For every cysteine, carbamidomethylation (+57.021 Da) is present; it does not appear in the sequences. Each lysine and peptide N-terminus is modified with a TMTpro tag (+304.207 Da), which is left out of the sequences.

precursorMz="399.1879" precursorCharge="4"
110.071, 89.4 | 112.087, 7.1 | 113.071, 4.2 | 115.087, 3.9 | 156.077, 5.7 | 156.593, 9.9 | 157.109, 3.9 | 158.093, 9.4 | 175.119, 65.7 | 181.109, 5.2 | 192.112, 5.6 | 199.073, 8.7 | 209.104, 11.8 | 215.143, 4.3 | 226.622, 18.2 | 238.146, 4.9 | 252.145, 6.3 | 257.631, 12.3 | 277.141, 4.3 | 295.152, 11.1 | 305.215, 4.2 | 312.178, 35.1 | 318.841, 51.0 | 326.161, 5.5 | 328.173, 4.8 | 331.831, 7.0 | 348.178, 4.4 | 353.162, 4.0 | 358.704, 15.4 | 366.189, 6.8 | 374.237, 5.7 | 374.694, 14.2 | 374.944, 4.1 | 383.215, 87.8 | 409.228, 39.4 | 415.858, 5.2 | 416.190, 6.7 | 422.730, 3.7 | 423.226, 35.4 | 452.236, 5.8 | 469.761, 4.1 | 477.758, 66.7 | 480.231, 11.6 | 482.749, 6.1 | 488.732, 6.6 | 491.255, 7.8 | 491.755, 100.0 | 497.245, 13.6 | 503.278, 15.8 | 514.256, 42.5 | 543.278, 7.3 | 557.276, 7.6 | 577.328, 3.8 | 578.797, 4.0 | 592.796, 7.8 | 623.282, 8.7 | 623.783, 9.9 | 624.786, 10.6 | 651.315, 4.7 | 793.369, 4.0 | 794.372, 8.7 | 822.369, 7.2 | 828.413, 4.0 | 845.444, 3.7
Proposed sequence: S[Phospho]EGREHMAHR
Probability correct: 99%
Mods: phosphorylation on S1
Molecular formula: C55[13C]7H102N21[15N]2O22PS
Calculated monoisotopic mass: 1592.7204 Da
From protein: Voltage-dependent P/Q-type calcium channel subunit alpha-1A (CACNA1A, O00555)
Protein positions: 2250-2259
Precursor neutral mass: 1592.722 Da
Peptide ends: one end was not made by the enzyme
Order taken from the database: S1-E2, G3-E5
Assignments:
110.071, 89.4 H immonium | 112.087, 7.1 R-17 immonium | 113.071, 4.2 unassigned | 115.087, 3.9 unassigned | 156.077, 5.7 unassigned | 156.593, 9.9 y2^2 | 157.109, 3.9 y1-18 | 158.093, 9.4 y1-17 | 175.119, 65.7 y1 | 181.109, 5.2 int. AH-28 | 192.112, 5.6 y3^2 | 199.073, 8.7 unassigned | 209.104, 11.8 int. AH | 215.143, 4.3 unassigned | 226.622, 18.2 unassigned | 238.146, 4.9 unassigned | 252.145, 6.3 unassigned | 257.631, 12.3 y4^2 | 277.141, 4.3 unassigned | 295.152, 11.1 y2-17 | 305.215, 4.2 whole tag | 312.178, 35.1 y2 | 318.841, 51.0 unassigned | 326.161, 5.5 y5^2 | 328.173, 4.8 unassigned | 331.831, 7.0 y8^3 | 348.178, 4.4 unassigned | 353.162, 4.0 unassigned | 358.704, 15.4 b4-98^2 | 366.189, 6.8 y3-17 | 374.237, 5.7 unassigned | 374.694, 14.2 precursor-98^4 | 374.944, 4.1 precursor-98^4 iso1 | 383.215, 87.8 y3 | 409.228, 39.4 unassigned | 415.858, 5.2 unassigned | 416.190, 6.7 unassigned | 422.730, 3.7 unassigned | 423.226, 35.4 b5-98^2 | 452.236, 5.8 unassigned | 469.761, 4.1 unassigned | 477.758, 66.7 unassigned | 480.231, 11.6 int. GREH | 482.749, 6.1 unassigned | 488.732, 6.6 y8-17^2 | 491.255, 7.8 unassigned | 491.755, 100.0 b6-98^2 | 497.245, 13.6 y8^2 | 503.278, 15.8 b2-98 | 514.256, 42.5 y4 | 543.278, 7.3 unassigned | 557.276, 7.6 b7-98^2 | 577.328, 3.8 unassigned | 578.797, 4.0 unassigned | 592.796, 7.8 b8-98^2 | 623.282, 8.7 unassigned | 623.783, 9.9 unassigned | 624.786, 10.6 unassigned | 651.315, 4.7 y5 | 793.369, 4.0 unassigned | 794.372, 8.7 unassigned | 822.369, 7.2 unassigned | 828.413, 4.0 unassigned | 845.444, 3.7 b5-98

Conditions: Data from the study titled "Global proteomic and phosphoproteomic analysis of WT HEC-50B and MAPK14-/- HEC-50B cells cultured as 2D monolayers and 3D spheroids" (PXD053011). Sample from Homo sapiens. Sample details: strain: HEC-50B; material: cells; time: 12 days culture; extract: phosphopeptides (Fe-NTA enrichment); mixed conditions: wild type and MAPK14 knockout, 2D monolayer and 3D spheroid; fraction: 3. The peptides result from digestion with trypsin. Spectra were recorded on Orbitrap Exploris 480 using HCD fragmentation.